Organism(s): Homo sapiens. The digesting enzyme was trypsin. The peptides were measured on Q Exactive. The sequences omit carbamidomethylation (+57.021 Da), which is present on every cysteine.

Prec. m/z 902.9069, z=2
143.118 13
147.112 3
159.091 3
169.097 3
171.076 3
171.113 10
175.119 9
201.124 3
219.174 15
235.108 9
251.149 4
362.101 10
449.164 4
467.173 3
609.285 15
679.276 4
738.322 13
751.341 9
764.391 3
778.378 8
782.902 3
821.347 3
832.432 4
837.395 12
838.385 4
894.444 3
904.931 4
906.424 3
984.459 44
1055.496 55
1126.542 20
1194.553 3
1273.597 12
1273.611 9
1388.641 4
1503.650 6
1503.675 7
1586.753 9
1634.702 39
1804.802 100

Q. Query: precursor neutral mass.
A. Neutral mass: 1803.799 Da; formula: (m/z − 1.00728) × 2.

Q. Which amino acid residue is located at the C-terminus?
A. Residue: lysine (K).

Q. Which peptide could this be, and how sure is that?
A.
1. AVMDDFAAFVEK[Methyl]CCK, 0.90

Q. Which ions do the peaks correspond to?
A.
147.112: y1
467.173: y3
609.285: y4
738.322: y5
837.395: y6
984.459: y7
1055.496: y8
1126.542: y9
1273.611: y10
1388.641: y11
1503.650: y12
1634.702: y13
171.113: b2
679.276: b6
821.347: b8
449.164: y3-H2O
143.118: a2
1804.802: p
362.101: int MDD